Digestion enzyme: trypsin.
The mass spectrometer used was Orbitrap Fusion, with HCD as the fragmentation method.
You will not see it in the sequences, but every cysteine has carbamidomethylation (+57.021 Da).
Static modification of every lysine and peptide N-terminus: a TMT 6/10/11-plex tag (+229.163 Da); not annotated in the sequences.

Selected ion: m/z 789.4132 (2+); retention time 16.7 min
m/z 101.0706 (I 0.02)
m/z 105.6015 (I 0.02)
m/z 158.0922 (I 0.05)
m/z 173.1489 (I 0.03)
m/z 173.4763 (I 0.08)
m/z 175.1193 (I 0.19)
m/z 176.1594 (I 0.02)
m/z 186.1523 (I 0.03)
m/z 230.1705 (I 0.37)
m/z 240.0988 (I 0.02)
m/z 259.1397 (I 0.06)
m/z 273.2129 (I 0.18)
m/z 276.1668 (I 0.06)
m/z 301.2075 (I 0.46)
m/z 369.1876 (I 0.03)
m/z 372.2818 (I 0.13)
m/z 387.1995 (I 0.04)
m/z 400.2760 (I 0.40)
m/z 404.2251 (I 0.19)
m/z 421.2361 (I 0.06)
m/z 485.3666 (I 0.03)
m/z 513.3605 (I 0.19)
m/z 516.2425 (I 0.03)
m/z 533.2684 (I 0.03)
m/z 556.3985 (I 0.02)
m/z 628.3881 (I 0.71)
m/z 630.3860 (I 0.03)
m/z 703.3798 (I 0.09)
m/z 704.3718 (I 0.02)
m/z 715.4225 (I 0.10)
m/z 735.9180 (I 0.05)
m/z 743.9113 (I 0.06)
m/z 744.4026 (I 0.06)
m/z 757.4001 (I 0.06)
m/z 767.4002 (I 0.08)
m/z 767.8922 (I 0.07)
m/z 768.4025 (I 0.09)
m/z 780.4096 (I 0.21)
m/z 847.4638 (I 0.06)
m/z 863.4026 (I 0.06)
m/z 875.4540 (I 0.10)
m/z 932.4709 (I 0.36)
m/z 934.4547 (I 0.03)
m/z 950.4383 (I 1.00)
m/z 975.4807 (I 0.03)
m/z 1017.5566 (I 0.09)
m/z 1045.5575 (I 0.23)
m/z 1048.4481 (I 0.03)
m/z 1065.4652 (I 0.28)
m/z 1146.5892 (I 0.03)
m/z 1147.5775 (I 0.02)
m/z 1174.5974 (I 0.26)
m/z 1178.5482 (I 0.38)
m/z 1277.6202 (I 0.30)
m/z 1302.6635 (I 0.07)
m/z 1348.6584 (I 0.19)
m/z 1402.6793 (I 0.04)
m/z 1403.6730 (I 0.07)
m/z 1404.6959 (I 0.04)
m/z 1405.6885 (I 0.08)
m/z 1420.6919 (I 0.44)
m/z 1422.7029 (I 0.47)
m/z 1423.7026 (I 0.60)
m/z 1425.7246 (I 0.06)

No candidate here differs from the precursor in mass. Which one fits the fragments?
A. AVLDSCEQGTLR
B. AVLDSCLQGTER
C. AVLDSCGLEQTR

Candidate C: AVLDSCGLEQTR. Ion types: b and y; matched: 13 for A, 13 for B and 20 for C.

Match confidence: very strong
Peak assignments:
| m/z | ion |
|---|---|
| 950.4383 | y(8) |
| 628.3881 | b(4) |
| 301.2075 | b(1) |
| 400.2760 | b(2) |
| 1178.5482 | y(10) |
| 230.1705 | tag ion |
| 932.4709 | b(7) |
| 1277.6202 | y(11) |
| 1065.4652 | y(9) |
| 1174.5974 | b(9) |
| 1045.5575 | b(8) |
| 780.4096 | precursor-H2O(2+) |
| 513.3605 | b(3) |
| 404.2251 | y(3) |
| 175.1193 | y(1) |
| 273.2129 | a(1) |
| 372.2818 | a(2) |
| 875.4540 | b(6) |
| 715.4225 | b(5) |
| 703.3798 | y(6) |
| 1017.5566 | a(8) |
| 1302.6635 | b(10) |
| 863.4026 | y(7) |
| 259.1397 | y(2)-NH3 |
| 276.1668 | y(2) |
| 158.0922 | y(1)-NH3 |
| 387.1995 | y(3)-NH3 |
| 516.2425 | y(4)-NH3 |
| 533.2684 | y(4) |
| 485.3666 | a(3) |
| 101.0706 | immonium Q |